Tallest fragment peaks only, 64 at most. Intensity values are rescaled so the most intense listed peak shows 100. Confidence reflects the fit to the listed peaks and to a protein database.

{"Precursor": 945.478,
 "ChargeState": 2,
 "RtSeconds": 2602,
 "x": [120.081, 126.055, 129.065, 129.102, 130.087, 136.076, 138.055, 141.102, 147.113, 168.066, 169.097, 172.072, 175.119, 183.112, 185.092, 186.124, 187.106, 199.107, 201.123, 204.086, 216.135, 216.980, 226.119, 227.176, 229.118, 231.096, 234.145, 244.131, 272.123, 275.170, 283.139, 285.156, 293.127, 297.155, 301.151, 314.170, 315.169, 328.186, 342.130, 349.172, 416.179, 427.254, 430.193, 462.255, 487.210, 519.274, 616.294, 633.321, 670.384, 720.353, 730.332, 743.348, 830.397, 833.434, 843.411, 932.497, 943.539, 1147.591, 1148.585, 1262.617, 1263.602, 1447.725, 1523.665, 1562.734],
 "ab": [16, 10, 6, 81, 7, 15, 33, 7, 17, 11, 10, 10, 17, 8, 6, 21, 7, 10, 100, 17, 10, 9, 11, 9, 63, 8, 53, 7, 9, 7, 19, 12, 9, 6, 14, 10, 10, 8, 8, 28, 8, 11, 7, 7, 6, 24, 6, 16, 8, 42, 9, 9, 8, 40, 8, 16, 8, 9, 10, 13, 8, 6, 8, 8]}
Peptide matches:
* DIVDGKDSQVLSNGLDSK 99%
Modifications: none
Calculated monoisotopic mass: 1888.9378 Da
Matched intensity: 64%
Cleavages seen: 15 of 17
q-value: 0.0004
Neutral mass: 1888.941 Da
Marked peaks: a2 at 201.12, y1-H2O at 129.10, b2 at 229.12, y2 at 234.15, y7 at 720.35, y8 at 833.43, y3 at 349.17, y5 at 519.27, internal-GK at 186.12, y1 at 147.11, y9 at 932.50, y6 at 633.32, internal-DGK at 301.15, y12 at 1262.62, internal-NGL at 285.16, y2-H2O at 216.14, internal-NG at 172.07, y11 13C at 1148.59, internal-VDG at 272.12, b7 at 743.35, y11 at 1147.59, internal-DGKD at 416.18, b8 at 830.40, b3 at 328.19, internal-DSQV at 430.19, y1-NH3 at 130.09, y4 at 462.26, y6-NH3 at 616.29, y14 at 1447.73

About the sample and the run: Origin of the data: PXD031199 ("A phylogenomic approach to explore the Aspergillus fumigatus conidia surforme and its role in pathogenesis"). Digest: trypsin. Instrument used: Q Exactive HF.